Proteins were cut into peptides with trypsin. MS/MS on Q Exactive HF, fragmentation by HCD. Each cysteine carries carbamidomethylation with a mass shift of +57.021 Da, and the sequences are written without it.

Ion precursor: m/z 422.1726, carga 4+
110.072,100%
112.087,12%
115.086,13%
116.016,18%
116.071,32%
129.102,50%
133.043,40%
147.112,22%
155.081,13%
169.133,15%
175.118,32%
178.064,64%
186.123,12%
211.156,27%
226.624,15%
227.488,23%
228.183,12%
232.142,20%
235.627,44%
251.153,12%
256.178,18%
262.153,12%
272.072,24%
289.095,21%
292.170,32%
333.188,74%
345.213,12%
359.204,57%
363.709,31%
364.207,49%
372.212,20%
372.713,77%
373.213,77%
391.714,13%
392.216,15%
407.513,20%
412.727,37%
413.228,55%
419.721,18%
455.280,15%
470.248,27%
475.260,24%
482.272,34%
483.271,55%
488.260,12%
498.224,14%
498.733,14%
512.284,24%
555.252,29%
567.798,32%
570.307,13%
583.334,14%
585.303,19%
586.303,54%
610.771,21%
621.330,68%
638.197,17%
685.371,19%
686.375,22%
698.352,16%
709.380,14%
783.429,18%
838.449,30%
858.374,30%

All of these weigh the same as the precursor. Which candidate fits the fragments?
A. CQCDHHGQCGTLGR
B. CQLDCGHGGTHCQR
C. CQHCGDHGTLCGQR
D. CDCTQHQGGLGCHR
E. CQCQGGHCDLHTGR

Choice E, CQCQGGHCDLHTGR.

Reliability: almost certain
Fragment matches:
- 110.072: imm H
- 112.087: imm R-NH3
- 133.043: a1+
- 175.118: y1+
- 226.624: y4-H2O++
- 232.142: y2+
- 235.627: y4++
- 272.072: b2-NH3+
- 289.095: b2+
- 292.170: y5++
- 333.188: y3+
- 470.248: y4+
- 498.224: y8++
- 555.252: y10++
- 583.334: y5+
- 610.771: y11-NH3++
- 698.352: y6+
- 858.374: y7+